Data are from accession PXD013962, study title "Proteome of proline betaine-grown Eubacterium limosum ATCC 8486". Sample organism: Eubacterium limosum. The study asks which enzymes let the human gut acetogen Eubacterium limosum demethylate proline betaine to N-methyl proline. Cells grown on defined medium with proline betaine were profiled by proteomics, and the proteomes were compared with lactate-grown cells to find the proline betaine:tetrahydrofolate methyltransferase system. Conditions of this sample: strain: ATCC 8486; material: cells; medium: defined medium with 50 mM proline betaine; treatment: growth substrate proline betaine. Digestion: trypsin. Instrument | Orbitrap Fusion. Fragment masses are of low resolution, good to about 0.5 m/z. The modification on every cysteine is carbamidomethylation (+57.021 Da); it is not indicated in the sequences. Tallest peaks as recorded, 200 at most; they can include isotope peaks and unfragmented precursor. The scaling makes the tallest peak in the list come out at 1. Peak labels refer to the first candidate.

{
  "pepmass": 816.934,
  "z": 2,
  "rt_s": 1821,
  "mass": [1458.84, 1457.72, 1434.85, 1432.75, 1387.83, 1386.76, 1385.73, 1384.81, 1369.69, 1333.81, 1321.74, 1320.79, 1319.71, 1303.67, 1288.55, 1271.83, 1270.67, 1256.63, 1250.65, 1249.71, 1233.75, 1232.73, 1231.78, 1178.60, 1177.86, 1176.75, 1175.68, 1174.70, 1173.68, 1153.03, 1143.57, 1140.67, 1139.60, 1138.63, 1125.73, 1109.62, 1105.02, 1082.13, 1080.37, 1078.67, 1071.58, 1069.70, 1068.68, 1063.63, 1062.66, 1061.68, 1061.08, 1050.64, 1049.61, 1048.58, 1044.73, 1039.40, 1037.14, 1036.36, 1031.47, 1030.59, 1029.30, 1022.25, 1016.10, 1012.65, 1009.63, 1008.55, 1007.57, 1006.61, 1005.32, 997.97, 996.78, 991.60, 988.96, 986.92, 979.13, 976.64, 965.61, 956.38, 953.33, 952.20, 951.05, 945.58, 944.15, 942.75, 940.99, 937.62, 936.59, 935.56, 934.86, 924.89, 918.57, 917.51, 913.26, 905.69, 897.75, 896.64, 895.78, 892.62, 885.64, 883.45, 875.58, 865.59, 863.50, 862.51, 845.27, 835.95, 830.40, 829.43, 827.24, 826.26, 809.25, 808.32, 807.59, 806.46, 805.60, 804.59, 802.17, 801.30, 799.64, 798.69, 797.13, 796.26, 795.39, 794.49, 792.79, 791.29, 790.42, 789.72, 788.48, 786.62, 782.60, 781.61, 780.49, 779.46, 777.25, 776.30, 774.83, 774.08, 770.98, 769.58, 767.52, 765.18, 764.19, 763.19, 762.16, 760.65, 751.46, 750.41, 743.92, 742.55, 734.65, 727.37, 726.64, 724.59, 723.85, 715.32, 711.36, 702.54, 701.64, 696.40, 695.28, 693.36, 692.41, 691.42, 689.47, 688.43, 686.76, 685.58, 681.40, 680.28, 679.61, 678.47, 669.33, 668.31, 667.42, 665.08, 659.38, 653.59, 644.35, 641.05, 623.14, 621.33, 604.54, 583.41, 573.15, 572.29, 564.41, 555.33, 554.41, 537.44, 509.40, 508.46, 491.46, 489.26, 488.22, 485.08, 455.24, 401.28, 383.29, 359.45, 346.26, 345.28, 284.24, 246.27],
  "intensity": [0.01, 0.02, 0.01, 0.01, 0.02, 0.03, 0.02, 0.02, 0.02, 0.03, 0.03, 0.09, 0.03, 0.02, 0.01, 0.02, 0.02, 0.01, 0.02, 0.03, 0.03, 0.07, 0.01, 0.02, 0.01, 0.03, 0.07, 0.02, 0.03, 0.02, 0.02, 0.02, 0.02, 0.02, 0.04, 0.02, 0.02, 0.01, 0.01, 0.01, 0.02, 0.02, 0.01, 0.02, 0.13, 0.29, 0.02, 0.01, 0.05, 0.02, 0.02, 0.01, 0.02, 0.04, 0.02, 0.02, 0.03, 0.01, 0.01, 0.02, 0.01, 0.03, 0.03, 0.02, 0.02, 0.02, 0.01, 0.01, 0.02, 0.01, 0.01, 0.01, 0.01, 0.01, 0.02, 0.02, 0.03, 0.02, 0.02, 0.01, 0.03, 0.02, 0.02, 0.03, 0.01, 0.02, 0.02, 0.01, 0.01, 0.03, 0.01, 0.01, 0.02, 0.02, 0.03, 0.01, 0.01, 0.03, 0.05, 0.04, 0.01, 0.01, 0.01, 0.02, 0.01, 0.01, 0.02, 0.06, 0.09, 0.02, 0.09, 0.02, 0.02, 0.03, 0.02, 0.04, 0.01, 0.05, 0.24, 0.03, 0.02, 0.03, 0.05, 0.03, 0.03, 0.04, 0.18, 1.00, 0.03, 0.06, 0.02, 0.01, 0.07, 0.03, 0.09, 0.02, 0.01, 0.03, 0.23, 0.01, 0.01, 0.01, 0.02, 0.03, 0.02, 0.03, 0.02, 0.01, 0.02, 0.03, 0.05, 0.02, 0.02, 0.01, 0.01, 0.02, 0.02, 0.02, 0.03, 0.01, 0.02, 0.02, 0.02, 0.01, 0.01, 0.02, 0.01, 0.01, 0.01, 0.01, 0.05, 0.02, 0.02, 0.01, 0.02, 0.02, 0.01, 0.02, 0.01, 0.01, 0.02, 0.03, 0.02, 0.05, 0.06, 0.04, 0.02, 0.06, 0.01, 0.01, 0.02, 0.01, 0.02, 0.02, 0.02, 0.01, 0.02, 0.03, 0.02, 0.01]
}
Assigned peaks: 345.28 y3 +VAR, 508.46 y4 +Y, 1061.68 y9, 1175.68 y10 +N, 1232.73 y11 +G, 1333.81 y12 +T, 572.29 b6, 1125.73 b11, 383.29 b4-H2O, 554.41 b6-H2O, 807.59 parent-H2O++, 509.40 y4 iso1, 1062.66 y9 iso1, 1176.75 y10 iso1, 1233.75 y11 iso1
Interpretation: VSITGNPVDEIYVAR
Confidence in the match: 0.99
Molecular formula: C72H117N19O24; Calculated monoisotopic mass: 1631.8519 Da; Bond coverage: 6 of 14; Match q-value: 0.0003; Source protein: 4-hydroxy-3-methylbut-2-en-1-yl diphosphate synthase (flavodoxin) (ispG, A0AAC9QVH3); Species: Eubacterium limosum; Residues the ladder does not order: V1-I3, P7-I11, V13-R15